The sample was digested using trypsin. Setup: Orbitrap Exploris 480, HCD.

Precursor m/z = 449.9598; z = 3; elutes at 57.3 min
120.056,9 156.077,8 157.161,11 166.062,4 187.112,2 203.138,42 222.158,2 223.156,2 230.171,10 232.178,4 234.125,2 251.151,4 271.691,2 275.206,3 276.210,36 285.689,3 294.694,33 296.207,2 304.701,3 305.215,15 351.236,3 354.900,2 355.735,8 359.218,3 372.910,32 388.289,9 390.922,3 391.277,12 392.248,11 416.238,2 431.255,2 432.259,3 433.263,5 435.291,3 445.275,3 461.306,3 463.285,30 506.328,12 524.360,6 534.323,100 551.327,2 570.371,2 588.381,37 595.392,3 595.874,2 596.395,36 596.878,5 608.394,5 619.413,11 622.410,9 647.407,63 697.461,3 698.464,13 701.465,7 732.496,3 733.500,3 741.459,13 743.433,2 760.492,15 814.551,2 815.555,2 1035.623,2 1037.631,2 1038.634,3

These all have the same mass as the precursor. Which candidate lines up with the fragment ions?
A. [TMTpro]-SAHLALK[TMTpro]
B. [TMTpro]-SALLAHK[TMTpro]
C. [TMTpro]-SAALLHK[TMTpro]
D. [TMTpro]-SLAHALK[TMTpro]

Answer: C
Count of matched b and y ions: 2 for A, 5 for B, 10 for C and 1 for D.

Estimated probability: 95%
Ions assigned:
223.156  int(LH-CO)
251.151  int(LH)
294.694  y2^2
305.215  intact tag
351.236  y3^2
392.248  b1
435.291  a2
445.275  b2-H2O
463.285  b2
506.328  a3
534.323  b3
570.371  y2-H2O
588.381  y2
619.413  a4
647.407  b4
701.465  y3
732.496  a5
760.492  b5
814.551  y4
815.555  y4 isotope